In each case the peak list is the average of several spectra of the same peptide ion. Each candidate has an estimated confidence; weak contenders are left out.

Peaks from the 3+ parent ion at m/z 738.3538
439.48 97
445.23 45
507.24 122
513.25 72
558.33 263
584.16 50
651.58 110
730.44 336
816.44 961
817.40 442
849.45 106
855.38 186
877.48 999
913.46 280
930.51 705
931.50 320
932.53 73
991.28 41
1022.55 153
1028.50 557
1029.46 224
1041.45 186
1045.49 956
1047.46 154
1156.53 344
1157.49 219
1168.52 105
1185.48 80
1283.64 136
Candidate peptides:
  KQTSLN[Deamidated]GFYQDNGGDADLLR [fairly high]
Modified residues: deamidation on N6
Chemical formula: C94H145N27O35
Calculated monoisotopic mass: 2212.0396 Da
Matched intensity: 87%
Protein: Cell division protein ZapD (zapD, P36680)
Position in protein: 183-202
Taxon: Escherichia coli
Residues the ladder does not order: K1-S4, N6-G7, Y9-Q10, G13-R20
Fragment ions:
b8	877.48
y8	816.44
y10	1045.49
y9	930.51
y10-NH3	1028.50
y8 isotope	817.40
y11-NH3	1156.53
b7	730.44
y9 isotope	931.50
y9-NH3	913.46
b5	558.33
y10-NH3 isotope	1029.46
y11-NH3 isotope	1157.49
b9-H2O	1022.55
b11	1283.64
b16++ or a8	849.45
b10	1168.52
b8++	439.48
b4	445.23

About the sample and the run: The sample was sourced from Escherichia coli. Fragmentation: HCD. Fragment tolerance: 0.5 m/z.